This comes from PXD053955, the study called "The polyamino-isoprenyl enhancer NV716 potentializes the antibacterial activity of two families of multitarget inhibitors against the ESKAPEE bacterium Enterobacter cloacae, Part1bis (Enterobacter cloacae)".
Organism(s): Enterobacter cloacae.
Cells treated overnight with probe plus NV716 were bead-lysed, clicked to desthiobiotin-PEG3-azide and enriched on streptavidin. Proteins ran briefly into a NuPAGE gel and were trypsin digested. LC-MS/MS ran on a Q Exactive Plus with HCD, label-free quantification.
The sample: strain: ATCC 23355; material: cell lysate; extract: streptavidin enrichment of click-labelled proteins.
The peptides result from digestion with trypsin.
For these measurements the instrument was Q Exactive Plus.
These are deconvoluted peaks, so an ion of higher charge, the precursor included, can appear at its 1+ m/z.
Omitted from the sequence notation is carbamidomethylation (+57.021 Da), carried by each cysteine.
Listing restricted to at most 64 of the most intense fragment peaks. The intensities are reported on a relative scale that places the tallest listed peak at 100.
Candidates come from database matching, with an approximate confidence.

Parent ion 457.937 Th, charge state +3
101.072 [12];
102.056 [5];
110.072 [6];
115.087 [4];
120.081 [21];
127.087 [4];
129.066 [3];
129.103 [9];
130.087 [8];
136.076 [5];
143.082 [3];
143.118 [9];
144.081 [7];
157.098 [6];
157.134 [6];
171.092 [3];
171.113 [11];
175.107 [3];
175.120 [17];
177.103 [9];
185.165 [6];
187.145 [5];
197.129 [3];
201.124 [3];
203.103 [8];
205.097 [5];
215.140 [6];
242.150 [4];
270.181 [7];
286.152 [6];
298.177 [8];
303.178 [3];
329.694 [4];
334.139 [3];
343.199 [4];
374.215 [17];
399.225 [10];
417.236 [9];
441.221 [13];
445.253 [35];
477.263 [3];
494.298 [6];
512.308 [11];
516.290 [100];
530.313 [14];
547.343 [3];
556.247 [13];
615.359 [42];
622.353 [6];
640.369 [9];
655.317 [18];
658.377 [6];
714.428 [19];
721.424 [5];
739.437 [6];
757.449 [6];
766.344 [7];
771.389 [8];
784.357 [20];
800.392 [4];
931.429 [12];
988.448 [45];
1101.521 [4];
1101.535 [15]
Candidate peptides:
  TTLTLQVVAAAQR (confident, 99%)
Modifications: none; Calculated monoisotopic mass: 1370.7882 Da; Share of listed intensity explained: 56%; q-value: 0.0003; Protein's organism: Enterobacter cloacae; Measured neutral mass: 1370.789 Da
Peak annotations: 101.072 Imm-Q, 115.087 int. AA-CO, 143.082 int. AA, 143.118 int. VA-CO, 171.113 int. VA, 175.107 a2, 175.120 y1, 187.145 int. TL-CO, 197.129 int. TL-H2O, 203.103 b2, 215.140 int. TL, 242.150 int. LQ, 270.181 int. VVA, 286.152 y2-NH3, 298.177 b3-H2O, 303.178 y2, 343.199 int. TLQ, 374.215 y3, 399.225 b4-H2O, 417.236 b4, 445.253 y4, 512.308 b5-H2O, 516.290 y5, 615.359 y6, 640.369 b6-H2O, 658.377 b6, 714.428 y7, 739.437 b7-H2O, 757.449 b7